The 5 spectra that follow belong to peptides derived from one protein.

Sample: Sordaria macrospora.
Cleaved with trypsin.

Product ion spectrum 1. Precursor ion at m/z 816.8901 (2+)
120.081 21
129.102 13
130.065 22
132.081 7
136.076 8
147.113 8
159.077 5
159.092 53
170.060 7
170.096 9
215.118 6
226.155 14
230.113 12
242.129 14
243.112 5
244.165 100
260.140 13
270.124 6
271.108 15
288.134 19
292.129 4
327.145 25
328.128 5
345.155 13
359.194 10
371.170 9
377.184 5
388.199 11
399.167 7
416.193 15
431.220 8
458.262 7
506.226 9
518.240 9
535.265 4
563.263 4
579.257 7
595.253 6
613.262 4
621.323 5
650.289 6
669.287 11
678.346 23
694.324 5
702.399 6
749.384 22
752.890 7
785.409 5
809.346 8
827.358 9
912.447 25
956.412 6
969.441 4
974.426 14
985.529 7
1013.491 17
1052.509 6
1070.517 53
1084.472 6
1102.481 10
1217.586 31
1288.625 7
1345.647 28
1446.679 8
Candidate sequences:
1. WTGAFGTYAGYVDPK [0.99]
Peak identities: imm(F) = 120.081 | y1-18 = 129.102 | imm(Y) = 136.076 | y1 = 147.113 | int TG = 159.077 | imm(W) = 159.092 | y2-18 = 226.155 | int TGA = 230.113 | y2 = 244.165 | a2 = 260.140 | b2-18 = 270.124 | b2 = 288.134 | int YAG = 292.129 | b3-18 = 327.145 | b3 = 345.155 | y3 = 359.194 | int TGAF = 377.184 | a4 = 388.199 | b4 = 416.193 | y4 = 458.262 | a5 = 535.265 | b5 = 563.263 | y5 = 621.323 | y6 = 678.346 | y7 = 749.384 | y8 = 912.447 | y9 = 1013.491 | y10-18 = 1052.509 | y10 = 1070.517 | y11 = 1217.586 | y12 = 1288.625 | y13 = 1345.647 | y14 = 1446.679

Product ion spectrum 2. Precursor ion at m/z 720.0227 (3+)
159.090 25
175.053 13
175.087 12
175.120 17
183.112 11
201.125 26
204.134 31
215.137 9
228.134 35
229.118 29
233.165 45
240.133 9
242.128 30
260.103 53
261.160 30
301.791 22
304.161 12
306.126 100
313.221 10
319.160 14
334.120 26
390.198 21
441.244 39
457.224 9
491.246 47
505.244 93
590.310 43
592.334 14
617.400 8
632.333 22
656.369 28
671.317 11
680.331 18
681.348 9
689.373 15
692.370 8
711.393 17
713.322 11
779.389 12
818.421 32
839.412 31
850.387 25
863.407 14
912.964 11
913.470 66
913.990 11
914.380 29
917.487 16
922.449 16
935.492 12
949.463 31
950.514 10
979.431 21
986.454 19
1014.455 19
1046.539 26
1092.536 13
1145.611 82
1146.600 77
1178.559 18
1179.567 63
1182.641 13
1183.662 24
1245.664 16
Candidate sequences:
1. M[Oxidation]WGSALDHVVEVEVVTADGK [0.99]
Peak identities: imm(W) = 159.090 | y2 = 204.134 | a2 = 306.126 | y3 = 319.160 | b2 = 334.120 | y4 = 390.198 | int VEVE = 457.224 | y5 = 491.246 | y6 = 590.310 | y7 = 689.373 | b7-64 = 713.322 | y8 = 818.421 | b8-64 = 850.387 | y18^2+ = 912.964 | b8 = 914.380 | y9 = 917.487 | y10 = 1046.539 | y11 = 1145.611

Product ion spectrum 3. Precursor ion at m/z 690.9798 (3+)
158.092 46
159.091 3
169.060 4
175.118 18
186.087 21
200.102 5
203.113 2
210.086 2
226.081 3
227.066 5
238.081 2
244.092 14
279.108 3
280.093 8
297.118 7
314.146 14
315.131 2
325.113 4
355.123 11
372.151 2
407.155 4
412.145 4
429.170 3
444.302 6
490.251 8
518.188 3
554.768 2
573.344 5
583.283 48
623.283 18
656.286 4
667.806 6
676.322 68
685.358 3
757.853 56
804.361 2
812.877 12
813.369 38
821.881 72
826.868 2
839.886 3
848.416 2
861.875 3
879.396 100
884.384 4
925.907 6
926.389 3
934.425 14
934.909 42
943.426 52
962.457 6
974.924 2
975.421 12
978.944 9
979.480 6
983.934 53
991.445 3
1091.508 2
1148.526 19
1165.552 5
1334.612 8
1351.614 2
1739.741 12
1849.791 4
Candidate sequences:
1. NAQDQYWGENYEELRR [0.99]
Peak identities: a2 = 158.092 | imm(W) = 159.091 | b2-17 = 169.060 | y1 = 175.118 | b2 = 186.087 | int AQ = 200.102 | int QD = 244.092 | b3-17 = 297.118 | b3 = 314.146 | int AQD = 315.131 | int QDQ = 372.151 | int DQY = 407.155 | b4-17 = 412.145 | b4 = 429.170 | y3 = 444.302 | y7^2+ = 490.251 | y8^2+ = 554.768 | y4 = 573.344 | y9^2+ = 583.283 | y10-17^2+ = 667.806 | y10^2+ = 676.322 | y5-17 = 685.358 | y11^2+ = 757.853 | y12-18^2+ = 812.877 | y12-17^2+ = 813.369 | y12^2+ = 821.881 | y6-17 = 848.416 | y13^2+ = 879.396 | y14-18^2+ = 934.425 | y14-17^2+ = 934.909 | y14^2+ = 943.426 | y7-17 = 962.457 | y15^2+ = 978.944 | y8-17 = 1091.508 | y9-17 = 1148.526 | y9 = 1165.552 | y10-17 = 1334.612

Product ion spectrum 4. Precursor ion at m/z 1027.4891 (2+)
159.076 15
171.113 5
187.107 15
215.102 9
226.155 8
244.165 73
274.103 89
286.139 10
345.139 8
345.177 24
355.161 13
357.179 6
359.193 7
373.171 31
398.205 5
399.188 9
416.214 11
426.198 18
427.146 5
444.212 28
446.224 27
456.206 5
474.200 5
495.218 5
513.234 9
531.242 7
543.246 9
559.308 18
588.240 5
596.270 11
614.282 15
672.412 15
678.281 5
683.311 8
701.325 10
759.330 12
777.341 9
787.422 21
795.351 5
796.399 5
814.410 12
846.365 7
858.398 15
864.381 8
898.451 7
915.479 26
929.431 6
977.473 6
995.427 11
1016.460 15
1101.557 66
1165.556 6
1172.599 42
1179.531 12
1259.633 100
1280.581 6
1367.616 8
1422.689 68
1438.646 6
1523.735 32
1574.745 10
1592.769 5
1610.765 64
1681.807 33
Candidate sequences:
1. SADVASTYSAWQDLISDPK [0.99]
Peak identities: b2 = 159.076 | int VA = 171.113 | int DV-28 = 187.107 | int DV = 215.102 | y2-18 = 226.155 | y2 = 244.165 | b3 = 274.103 | int ADV = 286.139 | a4 = 345.177 | b4-18 = 355.161 | int QDL = 357.179 | y3 = 359.193 | b4 = 373.171 | a5 = 416.214 | b5-18 = 426.198 | b5 = 444.212 | y4 = 446.224 | b6-18 = 513.234 | b6 = 531.242 | y5 = 559.308 | b7-18 = 614.282 | b8-18 = 777.341 | y7 = 787.422 | b8 = 795.351 | b9-18 = 864.381 | y8-17 = 898.451 | y8 = 915.479 | y9 = 1101.557 | y10 = 1172.599 | y11 = 1259.633 | y12 = 1422.689 | y13 = 1523.735 | y14-18 = 1592.769 | y14 = 1610.765 | y15 = 1681.807

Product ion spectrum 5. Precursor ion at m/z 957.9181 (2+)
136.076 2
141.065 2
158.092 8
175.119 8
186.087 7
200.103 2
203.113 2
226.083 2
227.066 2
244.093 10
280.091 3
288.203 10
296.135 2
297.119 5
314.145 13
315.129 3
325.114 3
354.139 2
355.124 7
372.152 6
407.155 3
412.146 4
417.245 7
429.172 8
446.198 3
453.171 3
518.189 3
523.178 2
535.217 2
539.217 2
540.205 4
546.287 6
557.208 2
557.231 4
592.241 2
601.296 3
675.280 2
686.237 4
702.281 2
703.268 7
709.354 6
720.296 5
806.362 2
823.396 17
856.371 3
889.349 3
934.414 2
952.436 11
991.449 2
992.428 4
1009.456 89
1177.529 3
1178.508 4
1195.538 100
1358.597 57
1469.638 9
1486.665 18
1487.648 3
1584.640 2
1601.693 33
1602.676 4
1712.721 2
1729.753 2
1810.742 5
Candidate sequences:
1. NAQDQYWGENYEELR [0.99]
Peak identities: imm(Y) = 136.076 | a2 = 158.092 | y1 = 175.119 | b2 = 186.087 | int AQ = 200.103 | int QD = 244.093 | y2 = 288.203 | b3-18 = 296.135 | b3-17 = 297.119 | b3 = 314.145 | int AQD = 315.129 | int QDQ = 372.152 | int DQY = 407.155 | b4-17 = 412.146 | y3 = 417.245 | b4 = 429.172 | int QDQY = 535.217 | b5-18 = 539.217 | b5-17 = 540.205 | y4 = 546.287 | b5 = 557.231 | b6-18 = 702.281 | b6-17 = 703.268 | y5 = 709.354 | b6 = 720.296 | y6-17 = 806.362 | y6 = 823.396 | y13-18^2+ = 856.371 | b7-17 = 889.349 | y7 = 952.436 | y8-18 = 991.449 | y8-17 = 992.428 | y8 = 1009.456 | y9-18 = 1177.529 | y9-17 = 1178.508 | y9 = 1195.538 | y10 = 1358.597 | y11-17 = 1469.638 | y11 = 1486.665 | y12 = 1601.693 | y13-17 = 1712.721 | y13 = 1729.753

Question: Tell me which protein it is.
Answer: FAD-binding PCMH-type domain-containing protein (SMACR_08015, A0A8S8ZRF8).

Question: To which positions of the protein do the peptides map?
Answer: MWGSALDHVVEVEVVTADGK (100-119), SADVASTYSAWQDLISDPK (171-189), WTGAFGTYAGYVDPK (353-367), NAQDQYWGENYEELR (370-384), NAQDQYWGENYEELRR (370-385).

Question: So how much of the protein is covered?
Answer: In residues: 70 of 406, or 17%.